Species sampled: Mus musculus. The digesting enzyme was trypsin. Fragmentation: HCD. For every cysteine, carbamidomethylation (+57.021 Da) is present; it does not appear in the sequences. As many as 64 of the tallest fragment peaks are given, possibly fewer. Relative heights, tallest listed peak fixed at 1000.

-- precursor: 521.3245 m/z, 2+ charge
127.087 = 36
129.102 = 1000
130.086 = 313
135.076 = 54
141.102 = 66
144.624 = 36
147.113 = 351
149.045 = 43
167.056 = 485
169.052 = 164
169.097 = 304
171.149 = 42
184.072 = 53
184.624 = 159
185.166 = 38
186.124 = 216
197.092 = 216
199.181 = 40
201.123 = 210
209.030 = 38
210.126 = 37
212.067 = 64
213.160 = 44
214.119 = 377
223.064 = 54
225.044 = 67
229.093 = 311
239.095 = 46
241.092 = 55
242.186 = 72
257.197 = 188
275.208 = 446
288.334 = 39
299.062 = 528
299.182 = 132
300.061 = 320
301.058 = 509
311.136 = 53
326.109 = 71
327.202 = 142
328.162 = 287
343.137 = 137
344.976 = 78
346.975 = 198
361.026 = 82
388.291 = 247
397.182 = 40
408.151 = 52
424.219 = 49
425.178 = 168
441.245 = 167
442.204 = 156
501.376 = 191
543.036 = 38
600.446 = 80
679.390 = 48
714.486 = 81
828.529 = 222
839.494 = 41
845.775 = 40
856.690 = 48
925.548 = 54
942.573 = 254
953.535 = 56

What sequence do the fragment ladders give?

A neutral mass of 1040.634 Da follows from the precursor at m/z 521.3245 with charge 2+.

y ladder (C-terminus first), start = water + proton (19.018):
y1 147.113: +128.095 = K
y2 275.208: +128.095 = K
y3 388.291: +113.083 = L/I
y4 501.376: +113.085 = L/I
y5 600.446: +99.070 = V
y6 714.486: +114.040 = N
y7 828.529: +114.043 = N
y8 942.573: +114.044 = N
Mass difference, last y ion to MH+: 99.07 = V

From a start of one proton (1.007), the b ions read from the N-terminal end:
b2 214.119: +213.112 = tentatively G + R, or N + V, order unknown
b3 328.162: +114.043 = N
b4 442.204: +114.042 = N

The peptide that matches is VNNNVLIKK, with a calculated mass of 1040.634 Da. Caveat: nothing in these steps tells L from I.

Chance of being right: 99%
Peak assignments:
129.102,y_1-H2O
130.086,y_1-NH3
147.113,y_1
186.124,a_2
197.092,b_2-NH3
214.119,b_2
257.197,y_2-H2O
275.208,y_2
311.136,b_3-NH3
327.202,int NVL
328.162,b_3
343.137,int NNN
388.291,y_3
425.178,b_4-NH3
441.245,int NNVL
442.204,b_4
501.376,y_4
600.446,y_5
714.486,y_6
828.529,y_7
925.548,y_8-NH3
942.573,y_8